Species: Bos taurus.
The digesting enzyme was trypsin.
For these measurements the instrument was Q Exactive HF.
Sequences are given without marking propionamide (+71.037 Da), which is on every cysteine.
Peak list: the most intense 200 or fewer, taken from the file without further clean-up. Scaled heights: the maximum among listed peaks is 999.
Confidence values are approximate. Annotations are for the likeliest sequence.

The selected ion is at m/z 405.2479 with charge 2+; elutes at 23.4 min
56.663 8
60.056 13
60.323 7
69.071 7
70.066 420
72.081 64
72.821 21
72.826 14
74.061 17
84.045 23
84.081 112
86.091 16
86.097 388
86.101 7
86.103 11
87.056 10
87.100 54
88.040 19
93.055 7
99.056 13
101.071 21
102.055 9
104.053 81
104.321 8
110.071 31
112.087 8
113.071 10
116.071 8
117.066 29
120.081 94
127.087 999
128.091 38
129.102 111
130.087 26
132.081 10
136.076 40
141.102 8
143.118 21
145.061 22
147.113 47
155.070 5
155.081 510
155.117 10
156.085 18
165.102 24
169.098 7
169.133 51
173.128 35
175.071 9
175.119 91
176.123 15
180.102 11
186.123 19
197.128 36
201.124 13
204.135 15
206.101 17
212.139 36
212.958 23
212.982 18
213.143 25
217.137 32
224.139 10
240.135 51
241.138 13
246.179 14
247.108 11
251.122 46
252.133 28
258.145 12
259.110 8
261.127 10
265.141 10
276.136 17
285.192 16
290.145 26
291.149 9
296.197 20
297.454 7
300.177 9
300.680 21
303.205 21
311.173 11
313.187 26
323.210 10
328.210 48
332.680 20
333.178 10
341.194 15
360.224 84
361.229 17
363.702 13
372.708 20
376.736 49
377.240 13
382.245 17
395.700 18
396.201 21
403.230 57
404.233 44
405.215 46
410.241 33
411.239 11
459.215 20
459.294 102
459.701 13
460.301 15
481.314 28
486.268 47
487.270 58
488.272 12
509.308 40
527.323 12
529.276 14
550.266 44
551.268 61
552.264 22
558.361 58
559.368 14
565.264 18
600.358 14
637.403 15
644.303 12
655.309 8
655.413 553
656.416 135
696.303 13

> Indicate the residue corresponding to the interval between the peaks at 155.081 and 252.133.
Peak-to-peak difference 97.052; matches proline (P), residue mass 97.053.

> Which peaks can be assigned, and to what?
127.087 a2, 655.413 y7, 155.081 b2, 70.066 immonium P, 656.416 y7 isotope, 84.081 immonium K-NH3, 129.102 y1-H2O, 459.294 y5, 360.224 y4, 72.081 immonium V, 558.361 y6, 169.133 internal PV-CO, 376.736 y8^2+, 328.210 y7^2+, 147.113 y1, 509.308 internal PVVGGV, 128.091 a2 isotope, 197.128 internal PV, 410.241 internal PVVGG, 252.133 b3, 130.087 y1-NH3, 313.187 internal VVGG, 303.205 y3, 296.197 internal PVV, 156.085 b2 isotope, 361.229 y4 isotope, 285.192 y3-H2O, 460.301 y5 isotope, 559.368 y6 isotope, 246.179 y2, 377.240 y8^2+ isotope, 224.139 a3

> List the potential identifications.
- GPPVVGGVK (99%)

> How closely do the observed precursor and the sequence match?
The m/z calculates to 405.2476, so the error is +0.7 ppm.

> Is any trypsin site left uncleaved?
Zero.

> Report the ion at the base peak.
Ion a2 is the peak at m/z 127.087: the first 2 residues (GP), charge 1+, minus CO.